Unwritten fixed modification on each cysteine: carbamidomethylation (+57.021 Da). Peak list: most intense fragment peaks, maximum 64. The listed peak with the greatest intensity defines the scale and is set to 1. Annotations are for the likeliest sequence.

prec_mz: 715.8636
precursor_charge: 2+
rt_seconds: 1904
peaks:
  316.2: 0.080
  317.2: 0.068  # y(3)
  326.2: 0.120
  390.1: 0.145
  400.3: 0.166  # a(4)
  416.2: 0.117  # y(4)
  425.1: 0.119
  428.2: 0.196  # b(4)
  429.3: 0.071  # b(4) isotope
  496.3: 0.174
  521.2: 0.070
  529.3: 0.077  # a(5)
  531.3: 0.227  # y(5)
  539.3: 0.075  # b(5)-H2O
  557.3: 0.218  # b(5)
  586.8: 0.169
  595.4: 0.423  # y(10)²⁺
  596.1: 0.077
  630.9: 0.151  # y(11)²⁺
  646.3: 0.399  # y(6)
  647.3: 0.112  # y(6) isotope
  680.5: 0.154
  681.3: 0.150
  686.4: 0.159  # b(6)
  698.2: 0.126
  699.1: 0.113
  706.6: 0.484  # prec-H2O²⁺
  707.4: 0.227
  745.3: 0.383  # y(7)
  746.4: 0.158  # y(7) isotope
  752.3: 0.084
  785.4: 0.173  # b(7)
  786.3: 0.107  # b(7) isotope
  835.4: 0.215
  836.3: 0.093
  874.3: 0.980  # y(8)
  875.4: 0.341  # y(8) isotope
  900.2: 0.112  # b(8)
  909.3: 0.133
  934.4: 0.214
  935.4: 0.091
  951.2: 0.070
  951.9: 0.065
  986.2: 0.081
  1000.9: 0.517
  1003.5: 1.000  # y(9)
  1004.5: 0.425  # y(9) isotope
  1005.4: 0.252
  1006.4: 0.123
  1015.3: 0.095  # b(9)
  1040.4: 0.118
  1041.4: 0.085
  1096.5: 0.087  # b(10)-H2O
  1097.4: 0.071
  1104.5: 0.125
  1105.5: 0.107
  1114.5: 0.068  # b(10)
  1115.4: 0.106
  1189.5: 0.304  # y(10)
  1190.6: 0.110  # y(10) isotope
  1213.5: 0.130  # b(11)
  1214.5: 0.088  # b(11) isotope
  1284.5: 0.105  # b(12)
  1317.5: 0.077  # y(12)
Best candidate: LGAWEEVN(deam)DVVAK, probability 0.99
Modified residues: deamidation on N8; Share of listed intensity explained: 64%; Precursor neutral mass: 1429.713 Da

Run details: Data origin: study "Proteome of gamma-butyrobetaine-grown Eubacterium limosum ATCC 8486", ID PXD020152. The material is from Eubacterium limosum. Experimental condition: strain: ATCC 8486; genome: CP019962.1; material: cells; treatment: gamma-butyrobetaine as growth substrate; dose: 50 mM; medium: defined anaerobic low salt medium. Cleaved with trypsin. Recorded on Orbitrap Fusion. Fragment m/z values are accurate only to about 0.5.